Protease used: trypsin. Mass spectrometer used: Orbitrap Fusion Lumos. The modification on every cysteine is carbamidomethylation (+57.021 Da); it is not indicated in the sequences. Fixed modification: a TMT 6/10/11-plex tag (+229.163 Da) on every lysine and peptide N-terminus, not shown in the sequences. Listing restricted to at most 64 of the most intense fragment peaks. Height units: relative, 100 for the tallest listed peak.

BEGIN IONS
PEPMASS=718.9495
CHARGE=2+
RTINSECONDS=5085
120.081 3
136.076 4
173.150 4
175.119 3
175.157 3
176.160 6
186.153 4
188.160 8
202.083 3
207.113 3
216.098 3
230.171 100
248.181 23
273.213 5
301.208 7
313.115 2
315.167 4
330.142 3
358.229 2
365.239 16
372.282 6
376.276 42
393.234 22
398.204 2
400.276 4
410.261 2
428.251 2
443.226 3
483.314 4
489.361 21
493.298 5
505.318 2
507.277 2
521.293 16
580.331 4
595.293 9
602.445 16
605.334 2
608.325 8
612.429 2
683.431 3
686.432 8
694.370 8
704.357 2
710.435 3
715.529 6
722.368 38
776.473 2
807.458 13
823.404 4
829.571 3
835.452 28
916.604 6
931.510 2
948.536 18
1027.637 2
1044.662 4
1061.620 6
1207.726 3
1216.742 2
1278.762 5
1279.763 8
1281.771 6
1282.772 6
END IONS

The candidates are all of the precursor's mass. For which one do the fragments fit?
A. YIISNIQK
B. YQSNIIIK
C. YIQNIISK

B - YQSNIIIK.

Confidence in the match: secure, 99%
Fragment assignments:
imm Y 136.076
int(SN) 202.083
int(QS) 216.098
whole tag 230.171
int(SNI) 315.167
int(QSN) 330.142
a1 365.239
y1 376.276
b1 393.234
int(SNII) 428.251
int(QSNI) 443.226
y2 489.361
a2 493.298
b2 521.293
a3 580.331
y3 602.445
b3 608.325
a4 694.370
b4-H2O 704.357
precursor-NH3²⁺ 710.435
y4 715.529
b4 722.368
a5 807.458
y5 829.571
b5 835.452
y6 916.604
b6-NH3 931.510
b6 948.536
y7-NH3 1027.637
y7 1044.662
b7 1061.620